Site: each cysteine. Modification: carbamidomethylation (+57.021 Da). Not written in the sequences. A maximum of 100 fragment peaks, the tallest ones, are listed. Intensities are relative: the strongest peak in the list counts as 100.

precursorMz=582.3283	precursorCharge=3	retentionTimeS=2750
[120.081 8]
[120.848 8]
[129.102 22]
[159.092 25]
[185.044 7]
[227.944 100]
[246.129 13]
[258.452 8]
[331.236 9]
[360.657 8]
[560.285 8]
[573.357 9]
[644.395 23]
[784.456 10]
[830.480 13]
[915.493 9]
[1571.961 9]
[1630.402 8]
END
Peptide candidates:
1) LKDKEVAMWAEILAK (confidence 0.90)
Chemical formula: C80H133N19O22S
Calculated monoisotopic mass: 1743.9593 Da
Precursor error: +2.1 ppm
Share of listed intensity explained: 40%
Backbone bonds with an ion: 5 of 14
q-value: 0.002
Measured neutral mass: 1743.963 Da
Peak assignments: {"331.236": "y3 +LAK", "573.357": "y5 +EI", "644.395": "y6 +A", "830.480": "y7 +W", "784.456": "b7", "915.493": "b8 +M", "129.102": "y1-H2O", "159.092": "W immonium"}

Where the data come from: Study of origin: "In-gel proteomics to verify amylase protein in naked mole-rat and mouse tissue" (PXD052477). Organisms in this study: Mus musculus and Heterocephalus glaber. The study asks how naked mole-rat hearts handle glycogen under anoxia and whether amylase protein is present in naked mole-rat and mouse organs. Heart, liver and brain homogenates from both species were separated by SDS-PAGE, and bands in the expected amylase size ranges were excised and analysed by proteomics to verify amylase. Sample details: extract: in-gel tryptic digest. The peptides result from digestion with trypsin. The fragmentation method was HCD, and the measurements were made on Orbitrap Exploris 480.